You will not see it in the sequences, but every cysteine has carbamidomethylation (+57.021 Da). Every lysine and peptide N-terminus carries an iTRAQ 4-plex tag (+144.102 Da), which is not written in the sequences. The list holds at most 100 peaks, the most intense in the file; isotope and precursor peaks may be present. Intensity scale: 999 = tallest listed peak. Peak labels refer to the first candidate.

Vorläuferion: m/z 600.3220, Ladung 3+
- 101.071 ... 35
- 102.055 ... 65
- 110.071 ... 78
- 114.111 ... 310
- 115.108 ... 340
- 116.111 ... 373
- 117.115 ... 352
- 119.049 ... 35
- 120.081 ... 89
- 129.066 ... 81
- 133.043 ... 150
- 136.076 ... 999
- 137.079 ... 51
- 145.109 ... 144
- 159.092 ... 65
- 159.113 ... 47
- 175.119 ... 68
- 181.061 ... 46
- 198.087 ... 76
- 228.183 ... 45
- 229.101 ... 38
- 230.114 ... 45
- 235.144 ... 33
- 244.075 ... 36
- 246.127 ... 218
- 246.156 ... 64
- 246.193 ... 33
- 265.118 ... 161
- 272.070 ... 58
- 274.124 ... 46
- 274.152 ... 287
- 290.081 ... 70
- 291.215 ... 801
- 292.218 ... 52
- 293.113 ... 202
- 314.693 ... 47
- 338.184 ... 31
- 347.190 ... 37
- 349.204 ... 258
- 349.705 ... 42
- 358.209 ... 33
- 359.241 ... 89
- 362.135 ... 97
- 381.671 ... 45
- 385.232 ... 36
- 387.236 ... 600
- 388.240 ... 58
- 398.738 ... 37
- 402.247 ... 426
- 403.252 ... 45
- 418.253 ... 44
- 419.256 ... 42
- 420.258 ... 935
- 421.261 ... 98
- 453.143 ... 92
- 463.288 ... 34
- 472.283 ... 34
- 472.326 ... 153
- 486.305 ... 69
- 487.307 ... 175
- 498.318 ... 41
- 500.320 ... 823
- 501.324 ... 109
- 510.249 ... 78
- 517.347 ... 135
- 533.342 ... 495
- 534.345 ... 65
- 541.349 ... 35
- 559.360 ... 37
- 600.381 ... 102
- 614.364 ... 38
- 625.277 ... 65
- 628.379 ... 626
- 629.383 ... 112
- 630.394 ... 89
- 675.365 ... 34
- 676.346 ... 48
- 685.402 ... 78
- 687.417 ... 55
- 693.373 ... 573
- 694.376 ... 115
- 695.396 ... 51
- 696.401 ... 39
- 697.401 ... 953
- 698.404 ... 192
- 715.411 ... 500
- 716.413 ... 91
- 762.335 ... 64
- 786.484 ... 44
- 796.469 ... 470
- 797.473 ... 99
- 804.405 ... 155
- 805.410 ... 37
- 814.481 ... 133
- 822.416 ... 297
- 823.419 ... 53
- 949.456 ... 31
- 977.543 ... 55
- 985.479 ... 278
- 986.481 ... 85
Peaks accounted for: 291.215 y1 +K, 420.258 y2 +E, 533.342 y3 +I, 693.373 y4 +C, 347.190 y4(2+), 822.416 y5 +E, 985.479 y6 +Y, 274.152 b1 +E, 387.236 b2 +I, 500.320 b3 +L, 628.379 b4 +Q, 715.411 b5 +S, 814.481 b6 +V, 977.543 b7 +Y, 402.247 y2-H2O, 675.365 y4-H2O, 676.346 y4-NH3, 338.184 y4-H2O(2+), 804.405 y5-H2O, 697.401 b5-H2O, 796.469 b6-H2O, 246.156 a1, 359.241 a2, 472.326 a3, 600.381 a4, 687.417 a5, 786.484 a6, 246.127 internal-CI-CO, 265.118 internal-YE-CO, 272.070 internal-EC-H2O, 274.124 internal-CI, 290.081 internal-EC, 293.113 internal-YE, 453.143 internal-YEC, 101.071 imm(Q), 102.055 imm(E), 133.043 imm(C(cam)), 136.076 imm(Y), 145.109 intact tag, 114.111 reporter ion, 115.108 reporter ion, 116.111 reporter ion, 117.115 reporter ion, 137.079 imm(Y) 13C, 292.218 y1 13C, 388.240 b2 13C, 403.252 y2-H2O 13C, 421.261 y2 13C, 501.324 b3 13C, 534.345 y3 13C, 629.383 b4 13C, 694.376 y4 13C, 698.404 b5-H2O 13C, 716.413 b5 13C, 797.473 b6-H2O 13C, 805.410 y5-H2O 13C, 823.419 y5 13C, 986.481 y6 13C
Peptide call: EILQSVYECIEK
Assignment confidence: 0.99
Modifications: only the fixed ones
Theoretical neutral mass: 1797.9426 Da
Precursor error: +0.9 ppm
Explained intensity: 84%
Bond coverage: 11 of 11
From protein: Glycerol kinase (Gk, Q64516)
Neutral mass: 1797.944 Da
Order taken from the database: none

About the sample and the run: This one is from Mus musculus. Recorded for this sample: material: sperm; itraq mix: Cmtm4 knockout and wild type. Enzymatic digestion was performed using trypsin. MS used: Q Exactive.